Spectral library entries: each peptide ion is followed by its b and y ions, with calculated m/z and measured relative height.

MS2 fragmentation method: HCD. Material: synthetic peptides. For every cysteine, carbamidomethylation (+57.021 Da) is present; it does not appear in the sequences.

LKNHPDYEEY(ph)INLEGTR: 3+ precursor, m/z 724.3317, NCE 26
- 175.119 / 3 y1
- 242.186 / 3 b2
- 276.167 / 2 y2
- 288.161 / 1 y5²⁺
- 333.188 / 23 y3
- 345.182 / 2 y6²⁺
- 353.188 / 2 b6²⁺
- 356.229 / 1 b3
- 401.725 / 2 y7²⁺
- 434.719 / 2 b7²⁺
- 462.231 / 38 y4
- 493.288 / 20 b4
- 499.241 / 10 b8²⁺
- 523.239 / 1 y8²⁺
- 563.762 / 27 b9²⁺
- 575.315 / 34 y5
- 587.761 / 6 y9²⁺
- 652.282 / 2 y10²⁺
- 685.277 / 100 b10²⁺
- 689.358 / 84 y6
- 705.368 / 10 b6
- 733.814 / 8 y11²⁺
- 741.819 / 32 b11²⁺
- 791.327 / 2 y12²⁺
- 798.840 / 30 b12²⁺
- 802.442 / 28 y7
- 839.853 / 24 y13²⁺
- 855.382 / 15 b13²⁺
- 868.431 / 6 b7
- 908.383 / 2 y14²⁺
- 919.904 / 6 b14²⁺
- 965.404 / 7 y15²⁺
- 997.474 / 11 b8
- 1029.452 / 3 y16²⁺
- 1045.471 / 14 y8
- 1126.516 / 6 b9
- 1174.514 / 6 y9
- 1369.546 / 7 b10
- 1482.630 / 2 b11

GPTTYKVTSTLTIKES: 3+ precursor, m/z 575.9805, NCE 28
- 106.050 / 11 y1
- 155.081 / 27 b2
- 235.092 / 3 y2
- 256.129 / 16 b3
- 289.163 / 8 y5²⁺
- 345.705 / 8 y6²⁺
- 357.177 / 13 b4
- 363.187 / 54 y3
- 374.205 / 27 b7²⁺
- 396.229 / 5 y7²⁺
- 424.729 / 5 b8²⁺
- 468.245 / 4 b9²⁺
- 476.271 / 34 y4
- 518.769 / 5 b10²⁺
- 520.240 / 24 b5
- 539.803 / 3 y10²⁺
- 575.311 / 41 b11²⁺
- 577.319 / 100 y5
- 603.851 / 6 y11²⁺
- 648.335 / 5 b6
- 682.377 / 3 b13²⁺
- 685.382 / 15 y12²⁺
- 690.403 / 31 y6
- 735.906 / 25 y13²⁺
- 747.404 / 13 b7
- 786.430 / 31 y14²⁺
- 791.451 / 12 y7
- 810.946 / 4 b15²⁺
- 848.451 / 11 b8
- 878.483 / 13 y8
- 935.483 / 10 b9
- 979.531 / 9 y9
- 1036.531 / 18 b10
- 1078.599 / 6 y10
- 1149.615 / 4 b11

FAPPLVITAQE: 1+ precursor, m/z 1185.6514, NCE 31
- 219.113 / 3 b2
- 276.119 / 5 y2
- 316.166 / 3 b3
- 347.156 / 4 y3
- 413.218 / 3 b4
- 448.204 / 4 y4
- 526.302 / 9 b5
- 561.288 / 2 y5
- 625.371 / 45 b6
- 660.356 / 2 y6
- 738.455 / 28 b7
- 839.503 / 12 b8
- 870.493 / 4 y8
- 910.540 / 11 b9
- 967.546 / 100 y9
- 1038.583 / 2 y10

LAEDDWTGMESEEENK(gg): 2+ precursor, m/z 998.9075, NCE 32
- 185.128 / 76 b2
- 261.156 / 100 y1
- 314.171 / 16 b3
- 375.199 / 96 y2
- 429.198 / 32 b4
- 504.241 / 25 y3
- 544.225 / 30 b5
- 633.284 / 30 y4
- 730.304 / 10 b6
- 762.326 / 17 y5
- 831.352 / 28 b7
- 849.358 / 44 y6
- 978.401 / 29 y7
- 1109.442 / 24 y8
- 1148.456 / 17 b10
- 1166.463 / 49 y9
- 1267.511 / 40 y10

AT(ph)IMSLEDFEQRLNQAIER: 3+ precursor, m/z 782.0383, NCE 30
- 175.119 / 3 y1
- 253.058 / 4 b2
- 366.142 / 3 b3
- 500.288 / 1 y8²⁺
- 564.318 / 7 y9²⁺
- 628.839 / 3 y10²⁺
- 702.373 / 15 y11²⁺
- 730.384 / 2 y6
- 759.887 / 16 y12²⁺
- 824.408 / 41 y13²⁺
- 880.950 / 31 y14²⁺
- 924.466 / 100 y15²⁺
- 989.986 / 84 y16²⁺
- 1046.528 / 13 y17²⁺

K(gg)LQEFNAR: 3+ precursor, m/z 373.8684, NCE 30
- 175.119 / 60 y1
- 246.156 / 35 y2
- 254.137 / 5 y4²⁺
- 356.229 / 35 b2
- 360.199 / 100 y3
- 484.288 / 26 b3
- 507.267 / 81 y4
- 613.330 / 15 b4
- 636.310 / 87 y5
- 764.369 / 12 y6

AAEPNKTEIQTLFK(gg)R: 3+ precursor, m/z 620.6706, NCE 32
- 143.081 / 50 b2
- 175.119 / 17 y1
- 272.124 / 12 b3
- 339.208 / 3 y4²⁺
- 417.257 / 14 y2
- 421.206 / 3 b8²⁺
- 564.325 / 74 y3
- 611.315 / 3 b6
- 677.409 / 48 y4
- 689.396 / 7 y10²⁺
- 712.362 / 3 b7
- 746.418 / 7 y11²⁺
- 778.457 / 100 y5
- 794.944 / 61 y12²⁺
- 841.405 / 42 b8
- 859.465 / 5 y13²⁺
- 906.516 / 43 y6
- 954.489 / 18 b9
- 1019.600 / 12 y7
- 1148.642 / 12 y8
- 1249.690 / 16 y9

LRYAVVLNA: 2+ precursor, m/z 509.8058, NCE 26
- 204.098 / 40 y2
- 270.192 / 2 b2
- 302.184 / 2 b5²⁺
- 317.182 / 9 y3
- 351.719 / 9 b6²⁺
- 408.261 / 6 b7²⁺
- 416.250 / 3 y4
- 465.282 / 2 b8²⁺
- 504.293 / 4 b4
- 603.361 / 40 b5
- 702.430 / 100 b6
- 815.514 / 64 b7
- 929.557 / 3 b8

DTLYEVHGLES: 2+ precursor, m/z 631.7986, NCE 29
- 106.050 / 21 y1
- 217.082 / 100 b2
- 235.092 / 8 y2
- 330.166 / 24 b3
- 405.198 / 3 y4
- 458.214 / 2 b8²⁺
- 467.219 / 4 y8²⁺
- 493.229 / 5 b4
- 514.756 / 5 b9²⁺
- 523.761 / 8 y9²⁺
- 542.257 / 36 y5
- 579.277 / 2 b10²⁺
- 641.325 / 24 y6
- 770.368 / 40 y7
- 858.399 / 4 b7
- 915.421 / 14 b8
- 933.431 / 87 y8
- 1028.505 / 16 b9
- 1046.515 / 31 y9
- 1157.547 / 5 b10

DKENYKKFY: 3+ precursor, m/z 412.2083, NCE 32
- 182.081 / 100 y1
- 244.129 / 15 b2
- 329.150 / 18 y2
- 373.172 / 17 b3
- 374.705 / 7 y5²⁺
- 389.690 / 2 b6²⁺
- 431.727 / 6 y6²⁺
- 453.738 / 11 b7²⁺
- 457.245 / 24 y3
- 496.248 / 22 y7²⁺
- 527.272 / 8 b8²⁺
- 560.295 / 6 y8²⁺
- 585.340 / 27 y4
- 650.278 / 8 b5
- 748.403 / 6 y5
- 778.373 / 6 b6
- 906.468 / 3 b7

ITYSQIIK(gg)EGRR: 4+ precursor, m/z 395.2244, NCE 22
- 175.119 / 2 y1
- 194.624 / 4 y3²⁺
- 215.139 / 12 b2
- 291.507 / 3 y6³⁺
- 329.202 / 2 y7³⁺
- 371.888 / 1 y8³⁺
- 378.202 / 1 b3
- 380.215 / 27 y5²⁺
- 400.898 / 1 y9³⁺
- 436.757 / 71 y6²⁺
- 455.253 / 18 y10³⁺
- 465.234 / 4 b4
- 488.935 / 14 y11³⁺
- 493.299 / 42 y7²⁺
- 557.328 / 20 y8²⁺
- 593.293 / 9 b5
- 600.844 / 100 y9²⁺
- 682.376 / 11 y10²⁺
- 706.377 / 3 b6

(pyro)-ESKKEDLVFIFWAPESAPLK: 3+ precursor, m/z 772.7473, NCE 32
- 147.113 / 5 y1
- 260.197 / 2 y2
- 327.166 / 1 b3
- 357.250 / 40 y3
- 371.211 / 25 y7²⁺
- 406.729 / 3 y8²⁺
- 428.287 / 8 y4
- 455.261 / 3 b4
- 515.319 / 12 y5
- 529.779 / 10 b9²⁺
- 584.304 / 3 b5
- 586.322 / 5 b10²⁺
- 644.361 / 6 y6
- 659.856 / 2 b11²⁺
- 699.331 / 4 b6
- 741.414 / 100 y7
- 752.895 / 2 b12²⁺
- 788.414 / 5 b13²⁺
- 812.451 / 53 y8
- 911.483 / 14 b8
- 998.531 / 33 y9
- 1058.552 / 20 b9
- 1145.599 / 24 y10
- 1171.636 / 11 b10
- 1258.683 / 4 y11
- 1318.704 / 8 b11
- 1405.751 / 1 y12